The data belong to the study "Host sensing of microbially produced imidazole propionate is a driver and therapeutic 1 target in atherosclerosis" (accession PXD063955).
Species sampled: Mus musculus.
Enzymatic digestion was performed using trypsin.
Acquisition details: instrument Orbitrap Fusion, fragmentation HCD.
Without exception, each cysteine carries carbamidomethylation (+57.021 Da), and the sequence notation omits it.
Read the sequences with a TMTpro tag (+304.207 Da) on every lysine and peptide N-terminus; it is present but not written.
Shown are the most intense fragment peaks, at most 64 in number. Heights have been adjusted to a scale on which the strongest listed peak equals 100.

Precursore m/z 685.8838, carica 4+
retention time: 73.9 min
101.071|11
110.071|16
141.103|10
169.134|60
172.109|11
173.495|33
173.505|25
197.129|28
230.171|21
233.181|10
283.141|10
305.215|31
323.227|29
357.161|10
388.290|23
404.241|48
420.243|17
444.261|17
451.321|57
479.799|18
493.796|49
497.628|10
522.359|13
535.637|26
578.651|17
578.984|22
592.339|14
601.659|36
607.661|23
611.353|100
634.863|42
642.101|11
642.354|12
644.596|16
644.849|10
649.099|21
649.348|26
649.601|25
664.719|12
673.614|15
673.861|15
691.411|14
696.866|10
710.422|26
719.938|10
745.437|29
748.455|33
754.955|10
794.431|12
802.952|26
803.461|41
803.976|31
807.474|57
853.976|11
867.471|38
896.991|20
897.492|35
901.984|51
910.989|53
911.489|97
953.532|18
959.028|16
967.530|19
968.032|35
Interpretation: KPRPSEADDESLPVCK
Assignment confidence: secure, 99%
PTMs: only the fixed ones; Chemical formula: C100[13C]21H201N25[15N]6O37S; Error: +0.5 ppm; Explained intensity: 48%; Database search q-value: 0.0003; Protein's organism: Mus musculus; Observed mass: 2739.506 Da; Order not fixed by the main ion series: K1-D8
Labelled peaks:
101.071|11 ?
110.071|16 ?
141.103|10 ?
169.134|60 ?
172.109|11 ?
173.495|33 ?
173.505|25 ?
197.129|28 ?
230.171|21 ?
233.181|10 ?
283.141|10 ?
305.215|31 whole tag
323.227|29 ?
357.161|10 PVC internal
388.290|23 ?
404.241|48 y4 2+
420.243|17 ?
444.261|17 ?
451.321|57 y1
479.799|18 ?
493.796|49 ?
497.628|10 ?
522.359|13 ?
535.637|26 b9 3+
578.651|17 b10 3+
578.984|22 b10 3+ 13C
592.339|14 ?
601.659|36 ?
607.661|23 b11 3+
611.353|100 y2
634.863|42 ?
642.101|11 ?
642.354|12 ?
644.596|16 ?
644.849|10 ?
649.099|21 ?
649.348|26 ?
649.601|25 ?
664.719|12 ?
673.614|15 ?
673.861|15 ?
691.411|14 ?
696.866|10 ?
710.422|26 y3
719.938|10 ?
745.437|29 b8 2+
748.455|33 ?
754.955|10 ?
794.431|12 b9-NH3 2+
802.952|26 b9 2+
803.461|41 b9 2+ 13C
803.976|31 ?
807.474|57 y4
853.976|11 ?
867.471|38 b10 2+
896.991|20 ?
897.492|35 ?
901.984|51 b11-H2O 2+
910.989|53 b11 2+
911.489|97 b11 2+ 13C
953.532|18 ?
959.028|16 ?
967.530|19 b12 2+
968.032|35 b12 2+ 13C